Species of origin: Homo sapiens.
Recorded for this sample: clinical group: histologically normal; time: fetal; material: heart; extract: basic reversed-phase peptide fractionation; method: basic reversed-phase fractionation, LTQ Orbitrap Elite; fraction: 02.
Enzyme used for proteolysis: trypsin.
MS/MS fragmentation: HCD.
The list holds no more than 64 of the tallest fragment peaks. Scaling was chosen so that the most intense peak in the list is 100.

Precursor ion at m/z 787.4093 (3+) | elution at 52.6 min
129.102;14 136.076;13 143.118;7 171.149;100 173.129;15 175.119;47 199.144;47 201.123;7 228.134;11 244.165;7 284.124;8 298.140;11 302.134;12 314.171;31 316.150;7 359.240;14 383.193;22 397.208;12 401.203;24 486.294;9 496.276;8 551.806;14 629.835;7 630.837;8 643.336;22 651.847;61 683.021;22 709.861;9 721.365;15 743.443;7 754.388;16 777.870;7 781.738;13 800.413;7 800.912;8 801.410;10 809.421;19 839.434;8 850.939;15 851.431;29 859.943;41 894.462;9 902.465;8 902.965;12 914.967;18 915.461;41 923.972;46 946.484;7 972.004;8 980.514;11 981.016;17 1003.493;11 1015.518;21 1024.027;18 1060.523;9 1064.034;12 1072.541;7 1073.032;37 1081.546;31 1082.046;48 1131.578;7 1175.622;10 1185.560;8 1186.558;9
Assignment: VVDSLQTSLDAETRSRNEALR, secure
Modified residues: none; Elemental formula: C96H166N32O37; Theoretical neutral mass: 2359.2092 Da; Precursor mass error: -1.3 ppm; Source protein: Myosin-7 (MYH7, P12883); Residues: 1593-1613; Protein's organism: Homo sapiens; Measured neutral mass: 2359.206 Da
Fragment annotation:
129.102;14[unassigned] 136.076;13[unassigned] 143.118;7[unassigned] 171.149;100[a2] 173.129;15[int SL-28] 175.119;47[y1] 199.144;47[b2] 201.123;7[int SL] 228.134;11[unassigned] 244.165;7[unassigned] 284.124;8[int VDS-18] 298.140;11[int DSL-18] 302.134;12[int VDS] 314.171;31[b3] 316.150;7[int DSL] 359.240;14[y3] 383.193;22[b4-18] 397.208;12[unassigned] 401.203;24[b4] 486.294;9[unassigned] 496.276;8[b5-18] 551.806;14[y9^2] 629.835;7[unassigned] 630.837;8[unassigned] 643.336;22[y11-17^2] 651.847;61[y11^2] 683.021;22[y18^3] 709.861;9[unassigned] 721.365;15[y19^3] 743.443;7[unassigned] 754.388;16[y20^3] 777.870;7[unassigned] 781.738;13[p-17^3] 800.413;7[y14-18^2] 800.912;8[y14-17^2] 801.410;10[y14-17^2+i] 809.421;19[y14^2] 839.434;8[unassigned] 850.939;15[y15-18^2] 851.431;29[y15-17^2] 859.943;41[y15^2] 894.462;9[unassigned] 902.465;8[unassigned] 902.965;12[unassigned] 914.967;18[y16-18^2] 915.461;41[y16-17^2] 923.972;46[y16^2] 946.484;7[unassigned] 972.004;8[y17-17^2] 980.514;11[y17^2] 981.016;17[y17^2+i] 1003.493;11[unassigned] 1015.518;21[y18-17^2] 1024.027;18[y18^2] 1060.523;9[unassigned] 1064.034;12[unassigned] 1072.541;7[y19-18^2] 1073.032;37[y19-17^2] 1081.546;31[y19^2] 1082.046;48[y19^2+i] 1131.578;7[unassigned] 1175.622;10[unassigned] 1185.560;8[unassigned] 1186.558;9[unassigned]